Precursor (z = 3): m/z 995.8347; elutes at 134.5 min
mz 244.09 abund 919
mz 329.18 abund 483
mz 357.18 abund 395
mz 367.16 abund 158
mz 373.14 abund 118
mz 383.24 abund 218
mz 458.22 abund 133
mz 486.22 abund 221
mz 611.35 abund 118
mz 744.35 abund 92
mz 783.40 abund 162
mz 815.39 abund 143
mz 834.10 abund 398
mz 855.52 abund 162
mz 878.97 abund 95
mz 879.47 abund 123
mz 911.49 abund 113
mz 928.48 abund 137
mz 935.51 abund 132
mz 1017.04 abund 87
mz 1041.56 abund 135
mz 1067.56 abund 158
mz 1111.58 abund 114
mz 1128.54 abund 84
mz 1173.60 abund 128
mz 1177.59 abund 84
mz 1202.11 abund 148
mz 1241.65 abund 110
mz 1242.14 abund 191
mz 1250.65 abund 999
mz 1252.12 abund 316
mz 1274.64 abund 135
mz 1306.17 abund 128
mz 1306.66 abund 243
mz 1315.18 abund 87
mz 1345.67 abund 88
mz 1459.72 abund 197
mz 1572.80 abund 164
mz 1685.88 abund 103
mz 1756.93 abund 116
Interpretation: DAGIEPGPDTYLALLNAYAEKGDIDHVK
P(correct): 99%
PTMs: none | Elemental formula: C133H205N33O45 | Monoisotopic mass: 2984.4767 Da | Intensity explained: 79% | Source protein: Leucine-rich PPR motif-containing protein, mitochondrial (LRPPRC, P42704) | Location: 260-287 | Protein's organism: Homo sapiens | Residues the ladder does not order: D1-G3, P8-D9, A19-E20, G22-D23, I24-D25, H26-K28
Fragment matches:
mz 244.09 abund 919 (b3+)
mz 329.18 abund 483 (a4+)
mz 357.18 abund 395 (b4+)
mz 367.16 abund 158 (int. PGPD)
mz 373.14 abund 118 (unassigned)
mz 383.24 abund 218 (y3+)
mz 458.22 abund 133 (a5+)
mz 486.22 abund 221 (b5+)
mz 611.35 abund 118 (y5+)
mz 744.35 abund 92 (unassigned)
mz 783.40 abund 162 (y7+)
mz 815.39 abund 143 (unassigned)
mz 834.10 abund 398 (unassigned)
mz 855.52 abund 162 (unassigned)
mz 878.97 abund 95 (y16++)
mz 879.47 abund 123 (y16++ 13C)
mz 911.49 abund 113 (y8+)
mz 928.48 abund 137 (unassigned)
mz 935.51 abund 132 (y17++)
mz 1017.04 abund 87 (y18++)
mz 1041.56 abund 135 (unassigned)
mz 1067.56 abund 158 (y19++)
mz 1111.58 abund 114 (y10+)
mz 1128.54 abund 84 (unassigned)
mz 1173.60 abund 128 (y21++)
mz 1177.59 abund 84 (unassigned)
mz 1202.11 abund 148 (y22++)
mz 1241.65 abund 110 (y23-H2O++)
mz 1242.14 abund 191 (y23-NH3++)
mz 1250.65 abund 999 (y23++)
mz 1252.12 abund 316 (unassigned)
mz 1274.64 abund 135 (y11+)
mz 1306.17 abund 128 (y24-H2O++)
mz 1306.66 abund 243 (y24-NH3++)
mz 1315.18 abund 87 (y24++)
mz 1345.67 abund 88 (y12+)
mz 1459.72 abund 197 (y13+)
mz 1572.80 abund 164 (y14+)
mz 1685.88 abund 103 (y15+)
mz 1756.93 abund 116 (y16+)

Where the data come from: Species listed for the study: Homo sapiens and Mus musculus. The protease used was trypsin. MS/MS acquired on Q Exactive.